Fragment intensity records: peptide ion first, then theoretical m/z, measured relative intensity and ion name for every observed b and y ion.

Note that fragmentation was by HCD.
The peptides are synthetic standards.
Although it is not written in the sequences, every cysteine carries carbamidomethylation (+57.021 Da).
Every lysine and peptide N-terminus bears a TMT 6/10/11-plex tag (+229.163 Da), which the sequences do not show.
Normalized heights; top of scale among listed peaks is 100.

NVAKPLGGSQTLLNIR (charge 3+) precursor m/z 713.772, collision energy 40
175.12 40 y1
288.20 8 y2
344.21 50 b1
402.25 7 y3
436.29 60 b4++
443.28 37 b2
484.82 4 b5++
514.32 35 b3
515.33 13 y4
541.36 13 b6++
569.87 10 b7++
598.38 12 b8++
628.41 11 y5
641.90 15 b9++
705.93 29 b10++
729.46 9 y6
756.45 37 b11++
812.99 18 b12++
813.50 21 y13++
849.02 11 y14++
857.52 6 y7
869.53 5 b13++
871.58 7 b4
898.55 8 y15++
926.56 7 b14++
944.55 6 y8
983.10 6 b15++
1001.57 11 y9
1058.60 35 y10
1171.68 11 y11
1268.73 100 y12
1282.79 1 b9
1625.99 1 y13
1697.03 1 y14

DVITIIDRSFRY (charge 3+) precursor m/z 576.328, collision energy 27
182.08 10 y1
345.20 7 b1
364.70 100 y5++
444.27 11 b2
572.28 17 y4
578.35 15 b8++
585.82 5 y9++
642.36 5 y10++
658.40 38 b4
691.89 19 y11++
695.40 13 b10++
771.48 25 b5
999.59 47 b7

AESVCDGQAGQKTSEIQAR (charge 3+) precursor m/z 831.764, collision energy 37
175.12 73 y1
246.16 11 y2
301.21 47 b1
374.21 24 y3
430.25 60 b2
487.30 52 y4
517.28 46 b3
581.34 6 y8++
616.34 66 y5
645.37 6 y9++
673.88 28 y10++
703.37 22 y6
709.40 11 y11++
776.38 23 b5
801.94 89 y13++
804.42 27 y7
845.44 7 b12++
891.41 100 b6
895.96 8 b13++
939.48 10 b14++
948.43 15 b7
1004.00 10 b15++
1032.52 7 y17++
1060.54 8 b16++
1076.49 14 b8
1097.04 6 y18++
1124.57 9 b17++
1160.09 15 b18++

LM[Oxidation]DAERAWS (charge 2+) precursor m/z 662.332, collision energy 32
292.13 9 y2
343.25 24 b1
363.17 2 y3
481.25 14 b6++
490.29 4 b2
516.77 9 b7++
519.27 19 y4
605.32 37 b3
609.81 23 b8++
648.31 5 y5
676.35 10 b4
719.35 100 y6
805.40 9 b5
834.37 14 y7
981.41 8 y8

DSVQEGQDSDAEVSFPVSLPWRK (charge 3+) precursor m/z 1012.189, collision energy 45
345.20 56 b1
376.28 63 y1
432.23 94 b2
531.30 82 b3
606.38 10 y8++
659.36 100 b4
723.43 4 y10++
788.40 59 b5
815.51 29 y4
845.42 28 b6
928.59 6 y5
973.48 17 b7
1015.62 14 y6
1088.51 25 b8
1114.69 6 y7
1211.75 51 y8
1358.81 6 y9
1361.60 5 b11
1445.85 12 y10
1490.64 4 b12
1544.92 4 y11

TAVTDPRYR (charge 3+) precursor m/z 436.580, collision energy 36
175.12 18 y1
247.65 3 y3++
296.17 100 y4++
331.22 7 b1
338.18 9 y2
402.26 12 b2
501.32 8 b3
591.34 2 y4
602.37 4 b4
717.40 30 b5

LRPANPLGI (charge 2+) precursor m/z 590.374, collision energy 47
132.10 14 y1
189.12 13 y2
302.21 4 y3
334.23 22 b4++
343.25 30 b1
391.25 94 b5++
399.26 9 y4
439.77 100 b6++
496.32 7 b7++
499.36 19 b2
524.83 4 b8++
667.45 16 b4
681.39 1 y7
781.49 81 b5
837.49 4 y8
878.54 3 b6

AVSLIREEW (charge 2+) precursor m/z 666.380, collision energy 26
205.10 14 y1
301.21 17 b1
400.28 15 b2
435.29 21 b6++
487.31 5 b3
499.81 14 b7++
564.33 100 b8++
600.39 16 b4
619.28 5 y4
713.48 19 b5
732.37 4 y5
845.45 5 y6
932.48 22 y7
1031.55 20 y8

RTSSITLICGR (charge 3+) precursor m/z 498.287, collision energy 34
175.12 35 y1
193.64 8 b1++
232.14 9 y2
244.16 5 b2++
253.13 13 y4++
287.68 6 b3++
309.67 5 y5++
331.20 31 b4++
387.74 19 b5++
392.17 59 y3
438.26 44 b6++
460.26 4 y8++
494.80 93 b7++
505.26 100 y4
551.35 43 b8++
574.35 4 b3
618.34 53 y5
631.36 15 b9++
659.87 14 b10++
661.38 9 b4
719.39 58 y6
774.47 7 b5
832.47 12 y7
875.51 9 b6
988.60 10 b7
1006.53 5 y9